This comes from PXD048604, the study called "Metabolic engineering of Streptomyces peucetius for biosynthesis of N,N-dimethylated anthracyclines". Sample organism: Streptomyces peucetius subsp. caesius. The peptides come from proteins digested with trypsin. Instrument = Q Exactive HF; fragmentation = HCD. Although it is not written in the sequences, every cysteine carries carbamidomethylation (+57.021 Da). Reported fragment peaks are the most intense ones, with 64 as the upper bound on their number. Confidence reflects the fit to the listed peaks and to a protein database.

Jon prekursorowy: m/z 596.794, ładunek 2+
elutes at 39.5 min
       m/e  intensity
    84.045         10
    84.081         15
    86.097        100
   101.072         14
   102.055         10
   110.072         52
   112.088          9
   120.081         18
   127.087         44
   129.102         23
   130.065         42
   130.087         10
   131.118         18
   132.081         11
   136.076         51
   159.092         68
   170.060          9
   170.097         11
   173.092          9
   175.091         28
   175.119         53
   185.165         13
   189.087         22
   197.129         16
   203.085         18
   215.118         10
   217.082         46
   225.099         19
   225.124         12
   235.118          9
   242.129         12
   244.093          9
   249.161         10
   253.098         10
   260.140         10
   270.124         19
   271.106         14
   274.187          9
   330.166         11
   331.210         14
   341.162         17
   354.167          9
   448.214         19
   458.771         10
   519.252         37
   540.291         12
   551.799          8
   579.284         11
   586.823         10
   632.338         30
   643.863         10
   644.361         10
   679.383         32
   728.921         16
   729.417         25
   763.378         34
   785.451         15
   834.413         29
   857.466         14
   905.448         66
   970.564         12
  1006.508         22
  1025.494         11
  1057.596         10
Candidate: WTAAMIASGER
ID confidence: confident, 99%
PTMs: none; Theoretical neutral mass: 1191.5706 Da; Intensity explained: 39%; Backbone bonds with an ion: 8 of 10; From protein: Thymidine phosphorylase (OGH68_22840, A0ABY6IDU4); Location: 58-68; Species: Streptomyces peucetius; Precursor neutral mass: 1191.573 Da; Order taken from the database: S8-E10
Fragment assignments: 175.119 y1; 448.214 y4; 519.252 y5; 632.338 y6; 763.378 y7; 834.413 y8; 905.448 y9; 1006.508 y10; 270.124 b2-H2O; 341.162 b3-H2O; 260.140 a2; 84.045 imm. E-H2O; 86.097 imm. L/I; 102.055 imm. E; 112.088 imm. R-NH3; 159.092 imm. W